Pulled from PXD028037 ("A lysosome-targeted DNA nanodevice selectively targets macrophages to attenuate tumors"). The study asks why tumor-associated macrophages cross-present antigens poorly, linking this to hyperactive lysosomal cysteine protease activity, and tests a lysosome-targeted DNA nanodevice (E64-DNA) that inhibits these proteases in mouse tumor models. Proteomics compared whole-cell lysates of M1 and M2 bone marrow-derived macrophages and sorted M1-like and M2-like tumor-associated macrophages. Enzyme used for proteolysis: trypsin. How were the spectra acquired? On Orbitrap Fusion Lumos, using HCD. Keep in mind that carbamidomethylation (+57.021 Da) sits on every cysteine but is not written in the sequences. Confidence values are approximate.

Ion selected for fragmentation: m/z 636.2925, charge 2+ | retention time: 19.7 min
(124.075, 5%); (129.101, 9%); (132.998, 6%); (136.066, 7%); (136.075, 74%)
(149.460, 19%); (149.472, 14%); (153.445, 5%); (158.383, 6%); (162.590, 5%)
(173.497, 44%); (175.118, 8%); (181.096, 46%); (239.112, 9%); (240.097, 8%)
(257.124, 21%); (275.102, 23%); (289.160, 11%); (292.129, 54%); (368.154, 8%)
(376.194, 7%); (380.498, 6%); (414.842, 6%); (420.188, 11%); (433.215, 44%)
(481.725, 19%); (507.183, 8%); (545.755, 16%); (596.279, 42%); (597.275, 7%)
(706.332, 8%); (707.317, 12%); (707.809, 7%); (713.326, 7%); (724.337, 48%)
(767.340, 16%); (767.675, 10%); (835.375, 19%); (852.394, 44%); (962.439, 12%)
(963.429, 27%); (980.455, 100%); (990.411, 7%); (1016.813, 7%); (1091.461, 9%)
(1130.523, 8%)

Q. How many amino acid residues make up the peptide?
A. 11 residues.

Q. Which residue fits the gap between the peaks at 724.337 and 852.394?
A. The gap comes to 128.057. The residue that fits is glutamine (Q), residue mass 128.059.

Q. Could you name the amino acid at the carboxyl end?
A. Arginine, i.e. R.

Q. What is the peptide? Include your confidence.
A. YQQQQYGSGGR
Conf.: 0.99

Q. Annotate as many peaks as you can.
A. y1 = 175.118, y3 = 289.160, y4 = 376.194, y5 = 433.215, y6 = 596.279, y7 = 724.337, y8 = 852.394, y9 = 980.455, b2 = 292.129, b3 = 420.188, y7-H2O = 706.332, y7-NH3 = 707.317, y8-NH3 = 835.375, y9-H2O = 962.439, y9-NH3 = 963.429, y9-H2O^2 = 481.725, y10-H2O^2 = 545.755, b2-NH3 = 275.102, int. QQ = 257.124, immonium Y = 136.075

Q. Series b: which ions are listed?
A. b2 and b3.